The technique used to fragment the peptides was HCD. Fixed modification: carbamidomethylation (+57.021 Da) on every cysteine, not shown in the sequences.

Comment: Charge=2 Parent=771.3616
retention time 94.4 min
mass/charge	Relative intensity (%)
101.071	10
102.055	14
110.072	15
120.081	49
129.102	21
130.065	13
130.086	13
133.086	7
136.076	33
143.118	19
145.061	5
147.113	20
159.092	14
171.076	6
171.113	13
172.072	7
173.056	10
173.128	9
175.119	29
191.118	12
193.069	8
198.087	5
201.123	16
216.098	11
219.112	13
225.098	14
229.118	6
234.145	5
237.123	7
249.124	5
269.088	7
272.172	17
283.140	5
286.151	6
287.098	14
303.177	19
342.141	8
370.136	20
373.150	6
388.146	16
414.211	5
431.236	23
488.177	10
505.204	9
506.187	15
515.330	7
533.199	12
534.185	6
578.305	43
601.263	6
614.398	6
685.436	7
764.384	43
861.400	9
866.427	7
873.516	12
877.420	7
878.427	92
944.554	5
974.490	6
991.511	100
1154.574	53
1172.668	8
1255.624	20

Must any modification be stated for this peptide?
No, none to report.

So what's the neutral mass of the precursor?
Neutral mass = 2 × (m/z − 1.00728) = 1540.709 Da.

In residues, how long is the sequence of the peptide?
It contains 12 residues.

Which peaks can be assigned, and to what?
175.119 = y1, 303.177 = y2, 431.236 = y3, 578.305 = y4, 764.384 = y5, 878.427 = y6, 991.511 = y7, 1154.574 = y8, 1255.624 = y9, 173.056 = b2, 287.098 = b3, 388.146 = b4, 286.151 = y2-NH3, 414.211 = y3-NH3, 861.400 = y6-NH3, 974.490 = y7-NH3, 269.088 = b3-H2O, 370.136 = b4-H2O, 533.199 = b5-H2O, 534.185 = b5-NH3, 145.061 = a2, 172.072 = internal GN, 198.087 = internal NT-H2O, 216.098 = internal NT, 101.071 = imm(Q), 120.081 = imm(F), 136.076 = imm(Y), 159.092 = imm(W)

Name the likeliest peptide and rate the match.
DGNTYLNWFQQR (99%)

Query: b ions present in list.
b2, b3 and b4.

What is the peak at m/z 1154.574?
The m/z 1154.574 peak is y8, meaning the last 8 residues (YLNWFQQR), charge 1+.

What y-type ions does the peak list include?
y1, y2, y3, y4, y5, y6, y7, y8 and y9.